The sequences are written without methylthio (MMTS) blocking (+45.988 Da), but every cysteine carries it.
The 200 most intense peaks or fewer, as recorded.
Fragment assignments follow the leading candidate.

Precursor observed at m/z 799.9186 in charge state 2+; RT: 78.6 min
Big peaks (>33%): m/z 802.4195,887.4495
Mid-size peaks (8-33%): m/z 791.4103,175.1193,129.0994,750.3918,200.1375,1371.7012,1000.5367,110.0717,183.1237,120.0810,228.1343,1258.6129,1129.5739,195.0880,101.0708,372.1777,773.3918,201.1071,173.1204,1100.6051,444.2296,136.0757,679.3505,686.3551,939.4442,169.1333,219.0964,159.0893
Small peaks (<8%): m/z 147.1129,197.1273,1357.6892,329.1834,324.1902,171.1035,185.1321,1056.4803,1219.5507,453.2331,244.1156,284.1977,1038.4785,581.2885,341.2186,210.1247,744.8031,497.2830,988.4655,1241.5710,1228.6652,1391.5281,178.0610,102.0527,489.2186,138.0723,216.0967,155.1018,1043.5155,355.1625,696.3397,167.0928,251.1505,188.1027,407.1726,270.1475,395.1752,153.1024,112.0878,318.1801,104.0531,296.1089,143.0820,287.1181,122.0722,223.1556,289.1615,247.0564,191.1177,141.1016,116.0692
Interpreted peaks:
y7	887.4495
precursor-NH3^2	791.4103
y1	175.1193
y6	750.3918
a2	200.1375
y11	1371.7012
y8	1000.5367
imm H	110.0717
b2	228.1343
y10	1258.6129
y9	1129.5739
a1	101.0708
int. LEE	372.1777
y7^2	444.2296
imm Y	136.0757
y5	679.3505
y11^2	686.3551
b3-NH3	324.1902
b4-NH3	453.2331
b5-H2O	581.2885
b3	341.2186
b2-H2O	210.1247
int. IH	251.1505
imm R-NH3	112.0878
int. IH-CO	223.1556
y2	289.1615
Match: QVLEEIHANLYNR [almost certain, 99%]
Modifications: none; Elemental formula: C70H111N21O22; Error: +0.9 ppm; Matched intensity: 44%; Backbone bonds with an ion: 9 of 12; Residues the ladder does not order: Q1-V2, N9-Y11

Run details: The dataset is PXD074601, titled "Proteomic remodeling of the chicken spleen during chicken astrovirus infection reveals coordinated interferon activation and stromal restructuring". Sample organism: Gallus gallus. Sample conditions: strain: specific-pathogen-free White Leghorn; material: spleen; time: 4 days post-infection. Proteolysis: trypsin. The spectra were recorded on Q Exactive.